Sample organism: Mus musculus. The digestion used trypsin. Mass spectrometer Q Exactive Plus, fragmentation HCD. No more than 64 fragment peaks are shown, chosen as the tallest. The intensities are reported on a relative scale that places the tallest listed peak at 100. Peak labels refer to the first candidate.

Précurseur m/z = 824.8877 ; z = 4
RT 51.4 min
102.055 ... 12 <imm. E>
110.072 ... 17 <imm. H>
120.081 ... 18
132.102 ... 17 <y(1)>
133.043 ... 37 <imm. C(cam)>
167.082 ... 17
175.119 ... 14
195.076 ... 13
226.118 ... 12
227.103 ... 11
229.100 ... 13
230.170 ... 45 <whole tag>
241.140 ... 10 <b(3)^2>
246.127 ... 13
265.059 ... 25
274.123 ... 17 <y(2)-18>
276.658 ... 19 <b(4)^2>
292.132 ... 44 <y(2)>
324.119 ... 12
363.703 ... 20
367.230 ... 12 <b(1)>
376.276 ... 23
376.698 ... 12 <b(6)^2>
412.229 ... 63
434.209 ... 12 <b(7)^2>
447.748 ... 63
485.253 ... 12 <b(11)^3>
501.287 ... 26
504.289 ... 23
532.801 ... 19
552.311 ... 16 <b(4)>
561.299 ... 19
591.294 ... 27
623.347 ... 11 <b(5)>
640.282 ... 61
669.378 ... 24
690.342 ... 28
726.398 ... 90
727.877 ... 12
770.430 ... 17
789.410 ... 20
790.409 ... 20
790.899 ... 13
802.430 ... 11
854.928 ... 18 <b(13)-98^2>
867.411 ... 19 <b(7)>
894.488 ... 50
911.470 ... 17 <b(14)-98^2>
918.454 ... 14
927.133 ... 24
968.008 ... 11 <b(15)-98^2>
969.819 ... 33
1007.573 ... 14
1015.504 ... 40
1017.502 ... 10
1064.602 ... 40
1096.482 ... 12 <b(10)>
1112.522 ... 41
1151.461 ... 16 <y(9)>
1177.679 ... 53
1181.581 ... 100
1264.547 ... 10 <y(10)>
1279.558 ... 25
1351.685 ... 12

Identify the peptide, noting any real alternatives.
1. [+229.1629]-HGGAAEDGGDK[+229.1629]WS[+79.9663]LLLSDRDEEQC[+57.0215]I (confidence 0.99)

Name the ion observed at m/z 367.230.
The peak at m/z 367.230 is b(1): the first residue (H), charge 1+.

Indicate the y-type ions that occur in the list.
y1, y2, y9 and y10.

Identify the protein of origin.
Copper-transporting ATPase 2 (Atp7b, Q64446), residues 1438 to 1462.

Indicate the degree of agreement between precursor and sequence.
The theoretical value, m/z 824.8878, yields a relative error of -0.2 ppm.